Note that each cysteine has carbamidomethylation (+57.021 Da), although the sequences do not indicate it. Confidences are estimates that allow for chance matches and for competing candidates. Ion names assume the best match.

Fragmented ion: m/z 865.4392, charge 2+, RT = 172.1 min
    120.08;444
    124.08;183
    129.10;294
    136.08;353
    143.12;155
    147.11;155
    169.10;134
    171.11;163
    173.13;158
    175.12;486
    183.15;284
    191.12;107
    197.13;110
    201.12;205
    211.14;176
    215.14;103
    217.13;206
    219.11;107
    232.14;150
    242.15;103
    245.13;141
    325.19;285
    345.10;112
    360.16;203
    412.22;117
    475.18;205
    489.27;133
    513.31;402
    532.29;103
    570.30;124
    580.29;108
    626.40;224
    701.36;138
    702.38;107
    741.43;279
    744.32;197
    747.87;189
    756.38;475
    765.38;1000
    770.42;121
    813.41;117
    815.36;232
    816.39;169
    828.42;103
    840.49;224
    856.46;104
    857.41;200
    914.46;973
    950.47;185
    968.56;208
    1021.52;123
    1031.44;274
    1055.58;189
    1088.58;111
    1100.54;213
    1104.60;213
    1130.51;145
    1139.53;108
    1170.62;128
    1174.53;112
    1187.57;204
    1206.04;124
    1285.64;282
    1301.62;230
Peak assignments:
765.38 y15 2+
175.12 y1
756.38 y15-H2O 2+
120.08 imm. F
513.31 y5
1285.64 y13
741.43 y7
626.40 y6
840.49 y8
968.56 y10
201.12 b2
475.18 internal PFDD
360.16 internal PFD
744.32 b7-H2O
1055.58 y11
173.13 a2
232.14 y2
1170.62 y12
242.15 internal LAG
Best hit: VTPFDDSGAVDLPLAGR (high, 99%)
PTMs: none; Elemental formula: C76H120N20O26; Calculated mass: 1728.8683 Da; Backbone bonds with an ion: 11 of 16; Observed mass: 1728.864 Da; Termini: one end was not made by the enzyme; Order not shown by the fragments: V1-T2, P3-F4, G8-A9, P13-A15

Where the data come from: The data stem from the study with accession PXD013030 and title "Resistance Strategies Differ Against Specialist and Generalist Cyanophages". The sample: organism: Synechococcus; treatment: cyanophage infection. Cleavage enzyme: trypsin. Instrument used: Q Exactive. Fragmentation used: HCD.